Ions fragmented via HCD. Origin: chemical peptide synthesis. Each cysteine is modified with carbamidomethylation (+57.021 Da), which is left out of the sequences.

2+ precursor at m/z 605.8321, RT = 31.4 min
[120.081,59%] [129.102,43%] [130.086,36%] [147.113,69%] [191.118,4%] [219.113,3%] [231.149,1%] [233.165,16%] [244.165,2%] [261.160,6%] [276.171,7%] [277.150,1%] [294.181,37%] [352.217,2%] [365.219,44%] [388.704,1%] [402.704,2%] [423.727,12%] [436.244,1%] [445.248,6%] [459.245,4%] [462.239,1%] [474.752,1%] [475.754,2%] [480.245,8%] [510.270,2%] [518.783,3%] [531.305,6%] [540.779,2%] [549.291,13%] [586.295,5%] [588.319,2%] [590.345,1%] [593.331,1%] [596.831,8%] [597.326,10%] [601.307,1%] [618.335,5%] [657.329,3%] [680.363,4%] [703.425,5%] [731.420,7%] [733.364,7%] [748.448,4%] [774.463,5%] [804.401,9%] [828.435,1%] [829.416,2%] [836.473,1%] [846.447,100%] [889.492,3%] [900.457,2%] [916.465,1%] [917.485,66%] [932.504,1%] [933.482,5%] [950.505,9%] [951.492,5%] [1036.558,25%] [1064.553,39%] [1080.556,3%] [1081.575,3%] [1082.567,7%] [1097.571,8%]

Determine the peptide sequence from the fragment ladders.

With a charge of 2+, the precursor at m/z 605.8321 amounts to 1209.650 Da as a neutral molecule.

In the y series, reading runs from the C-terminus and begins at water plus a proton (19.018):
y1 147.113: +128.095 = K
y2 294.181: +147.068 = F
y3 365.219: +71.038 = A
y4 480.245: +115.026 = D
y5 593.331: +113.086 = L/I
y6 680.363: +87.032 = S
y8 950.505: +270.142 = a gap that could be N + R
y9 1097.571: +147.066 = F
The gap from the last y ion to the whole peptide (MH+) is 113.09, which corresponds to L/I

Start at 1.007 (a proton) and follow the b series from the N-terminus:
b2 261.160: +260.153 = a gap that could be F + L/I
b4 531.305: +270.145 = a gap that could be N + R
b5 618.335: +87.030 = S
b6 731.420: +113.085 = L/I
b7 846.447: +115.027 = D
b8 917.485: +71.038 = A
b9 1064.553: +147.068 = F
From the last b ion to the whole peptide (MH+, less water): 128.09 = K

Together the steps give LF(270.145 Da)SLDAFK, with each open stretch written as its mass. Any L could be I.

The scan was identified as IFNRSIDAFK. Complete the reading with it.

270.145 Da is NR, whose residues add up to 270.144.
Whole peptide: calculated 1209.651 Da, measured 1209.650.

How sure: very strong, 99%
Assigned peaks:
imm. F 120.081
y1-H2O 129.102
y1-NH3 130.086
y1 147.113
int(AF-CO) 191.118
int(AF) 219.113
a2 233.165
b2 261.160
y2-H2O 276.171
y2 294.181
y3 365.219
b7^2 423.727
b8^2 459.245
y4-H2O 462.239
y8^2 475.754
y4 480.245
b4 531.305
y9-NH3^2 540.779
y9^2 549.291
a5 590.345
y5 593.331
precursor-H2O^2 596.831
precursor-NH3^2 597.326
b5-NH3 601.307
b5 618.335
y6 680.363
a6 703.425
b6 731.420
b7-H2O 828.435
b7-NH3 829.416
b7 846.447
a8 889.492
b8-NH3 900.457
b8 917.485
y8-H2O 932.504
y8-NH3 933.482
y8 950.505
a9 1036.558
b9 1064.553
y9-NH3 1080.556
y9 1097.571